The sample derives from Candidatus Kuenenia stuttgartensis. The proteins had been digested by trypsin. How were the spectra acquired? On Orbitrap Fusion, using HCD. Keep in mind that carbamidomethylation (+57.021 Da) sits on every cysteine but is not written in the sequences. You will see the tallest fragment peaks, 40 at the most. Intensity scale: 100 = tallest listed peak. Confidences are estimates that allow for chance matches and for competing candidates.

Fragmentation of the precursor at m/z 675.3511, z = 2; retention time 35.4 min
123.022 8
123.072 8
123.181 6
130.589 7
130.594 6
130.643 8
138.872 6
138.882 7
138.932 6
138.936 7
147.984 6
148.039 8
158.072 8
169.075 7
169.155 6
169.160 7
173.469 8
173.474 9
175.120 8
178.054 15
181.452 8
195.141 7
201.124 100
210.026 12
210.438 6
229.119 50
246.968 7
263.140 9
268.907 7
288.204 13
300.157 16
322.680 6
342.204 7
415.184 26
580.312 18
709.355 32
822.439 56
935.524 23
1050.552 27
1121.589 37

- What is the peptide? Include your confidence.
    DIADILEYELR [near certain]

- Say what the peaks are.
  {"y1+": 175.120, "a2+": 201.124, "b2+": 229.119, "y2+": 288.204, "b3+": 300.157, "internal DIL": 342.204, "b4+": 415.184, "y4+": 580.312, "y5+": 709.355, "y6+": 822.439, "y7+": 935.524, "y8+": 1050.552, "y9+": 1121.589}

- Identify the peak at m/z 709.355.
  That peak, m/z 709.355, is y5+: the last 5 residues (EYELR), charge 1+.

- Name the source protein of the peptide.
  Putative Xaa-Pro aminopeptidase (X-Pro aminopeptidase aminopeptidase P II) (pepP, Q1Q0S3, Kuenenia stuttgartiensis), residues 162 to 172.

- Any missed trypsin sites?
  None.

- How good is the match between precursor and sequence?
  m/z (calc) = 675.3510; error = +0.1 ppm.